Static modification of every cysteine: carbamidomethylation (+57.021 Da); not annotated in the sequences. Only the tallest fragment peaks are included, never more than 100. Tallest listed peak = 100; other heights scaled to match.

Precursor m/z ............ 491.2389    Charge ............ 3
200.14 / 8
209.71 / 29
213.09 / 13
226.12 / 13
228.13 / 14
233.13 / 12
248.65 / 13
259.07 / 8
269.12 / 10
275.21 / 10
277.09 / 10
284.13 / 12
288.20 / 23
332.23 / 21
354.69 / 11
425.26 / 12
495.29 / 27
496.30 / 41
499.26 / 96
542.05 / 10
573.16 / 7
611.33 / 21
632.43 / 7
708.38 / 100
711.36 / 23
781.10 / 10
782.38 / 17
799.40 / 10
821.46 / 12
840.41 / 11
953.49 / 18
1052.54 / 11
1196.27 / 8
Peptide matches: {"LNM(+15.99)EM(+15.99)LPDAHIR": "99%"}
Mods: oxidation on M3 and oxidation on M5; Molecular formula: C61H102N18O20S2; Calculated mass: 1470.6959 Da; Precursor error: -0.7 ppm; Cleavages seen: 7 of 11; Neutral mass: 1470.695 Da; Stretches of unproven order: L1-N2, M3-M5, I11-R12
Peak labels:
y2 288.20
y3 425.26
y4 496.30
y4^2+ 248.65
y5 611.33
y6 708.38
y6^2+ 354.69
y7 821.46
b2 228.13
a2 200.14
PDA internal 284.13

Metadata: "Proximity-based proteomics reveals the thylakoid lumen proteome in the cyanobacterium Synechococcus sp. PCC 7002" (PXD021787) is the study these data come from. The study covers Synechococcus sp. and Picosynechococcus sp. PCC 7002. Proteins were cut into peptides with trypsin. Measurements were performed with Q Exactive HF-X as the instrument. The software merged each recognised isotope cluster into one peak at charge 1.